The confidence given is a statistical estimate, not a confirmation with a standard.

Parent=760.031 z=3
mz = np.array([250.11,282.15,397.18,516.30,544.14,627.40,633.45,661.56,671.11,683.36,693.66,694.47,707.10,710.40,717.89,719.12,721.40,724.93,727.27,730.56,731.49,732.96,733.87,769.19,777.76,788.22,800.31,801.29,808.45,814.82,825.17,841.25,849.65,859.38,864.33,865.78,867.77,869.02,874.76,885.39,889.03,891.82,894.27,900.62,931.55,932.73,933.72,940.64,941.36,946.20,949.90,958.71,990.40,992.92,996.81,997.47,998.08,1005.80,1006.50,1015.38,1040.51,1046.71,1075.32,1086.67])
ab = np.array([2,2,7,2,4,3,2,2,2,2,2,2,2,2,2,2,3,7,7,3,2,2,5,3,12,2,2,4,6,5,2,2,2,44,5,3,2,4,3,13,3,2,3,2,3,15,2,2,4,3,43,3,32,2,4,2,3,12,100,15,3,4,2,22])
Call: EGIDFYTSITRARFEELC[Carbamidomethyl]A
Match probability: 0.99
Modifications: carbamidomethylation on C18
Monoisotopic mass: 2277.0736 Da
Neutral mass: 2277.071 Da
Cleavage: one end was not made by the enzyme
Order not fixed by the main ion series: E1-G2, T7-S8, I9-E16, C18-A19
Peak labels: 683.36 [y11²⁺] | 777.76 [y13²⁺] | 859.38 [y14²⁺] | 932.73 [y15²⁺] | 990.40 [y16²⁺] | 1046.71 [y17²⁺] | 958.71 [b16²⁺] | 1015.38 [b17²⁺] | 282.15 [b3-H2O] | 397.18 [b4-H2O] | 808.45 [b7-H2O] | 1005.80 [b17-H2O²⁺] | 949.90 [b16-H2O²⁺ or b16-NH3²⁺]

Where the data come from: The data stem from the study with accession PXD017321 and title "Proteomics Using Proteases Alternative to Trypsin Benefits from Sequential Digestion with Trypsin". The biological material was derived from Schizosaccharomyces pombe OY26. Sample conditions: strain: oy26; material: whole cell lysate; extract: in-gel digest with AspN. Digestion was done with Asp-N. Instrument: LTQ Orbitrap Elite (fragmentation by CID). MS2 resolution: low (0.5 m/z tolerance).